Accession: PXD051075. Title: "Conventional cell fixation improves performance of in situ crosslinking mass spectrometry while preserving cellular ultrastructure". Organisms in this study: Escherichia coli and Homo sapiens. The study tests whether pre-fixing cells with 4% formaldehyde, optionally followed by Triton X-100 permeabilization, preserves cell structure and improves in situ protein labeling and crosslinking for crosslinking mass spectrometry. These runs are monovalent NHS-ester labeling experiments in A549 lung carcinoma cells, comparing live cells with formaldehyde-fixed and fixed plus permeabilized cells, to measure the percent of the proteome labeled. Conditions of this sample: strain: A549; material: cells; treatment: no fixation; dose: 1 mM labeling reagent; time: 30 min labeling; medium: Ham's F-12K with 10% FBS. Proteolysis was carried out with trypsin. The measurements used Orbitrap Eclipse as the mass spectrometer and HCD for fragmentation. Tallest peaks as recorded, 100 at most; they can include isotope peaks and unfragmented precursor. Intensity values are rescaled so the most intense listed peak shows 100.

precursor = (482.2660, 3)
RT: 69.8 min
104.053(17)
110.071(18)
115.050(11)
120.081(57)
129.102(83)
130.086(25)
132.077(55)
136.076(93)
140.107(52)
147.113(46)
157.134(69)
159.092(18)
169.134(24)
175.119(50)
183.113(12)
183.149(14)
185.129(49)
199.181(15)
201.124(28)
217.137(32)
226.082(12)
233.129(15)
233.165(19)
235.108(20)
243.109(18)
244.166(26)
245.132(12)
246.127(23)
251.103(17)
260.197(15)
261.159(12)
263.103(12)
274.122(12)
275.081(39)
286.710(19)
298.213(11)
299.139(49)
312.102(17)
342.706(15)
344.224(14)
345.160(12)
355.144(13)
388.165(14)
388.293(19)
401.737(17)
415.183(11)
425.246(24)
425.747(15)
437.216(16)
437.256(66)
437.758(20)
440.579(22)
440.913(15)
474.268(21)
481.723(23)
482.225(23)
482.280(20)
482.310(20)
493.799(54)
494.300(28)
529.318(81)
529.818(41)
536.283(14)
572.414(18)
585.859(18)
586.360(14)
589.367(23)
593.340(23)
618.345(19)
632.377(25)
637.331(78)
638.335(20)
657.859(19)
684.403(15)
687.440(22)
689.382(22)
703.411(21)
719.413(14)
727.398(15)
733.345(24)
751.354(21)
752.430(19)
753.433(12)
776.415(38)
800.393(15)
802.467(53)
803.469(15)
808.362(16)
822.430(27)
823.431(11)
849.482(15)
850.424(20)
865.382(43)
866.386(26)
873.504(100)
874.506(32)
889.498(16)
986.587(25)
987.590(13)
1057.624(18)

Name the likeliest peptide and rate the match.
NC(+57.02)LALADDK(+56.03)KLK, fairly high

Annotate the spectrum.
y1 147.11, y2 260.20, y3 388.29, y4 572.41, y4^2+ 286.71, y5 687.44, y5^2+ 344.22, y6 802.47, y6^2+ 401.74, y7 873.50, y7^2+ 437.26, y8 986.59, y8^2+ 493.80, y9 1057.62, y9^2+ 529.32, y10^2+ 585.86, b2 275.08, b3 388.17, y1-18 129.10, y1-17 130.09, LAL internal 298.21, C(+57.02)LA internal 345.16, DDK(+56.03) internal 415.18, y7^2+ isotope 437.76, y8^2+ isotope 494.30, y9^2+ isotope 529.82, y10^2+ isotope 586.36, y6 isotope 803.47, y7 isotope 874.51, y8 isotope 987.59

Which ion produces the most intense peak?
At m/z 873.504: y7, corresponding to the last 7 residues (ADDKKLK), charge 1+.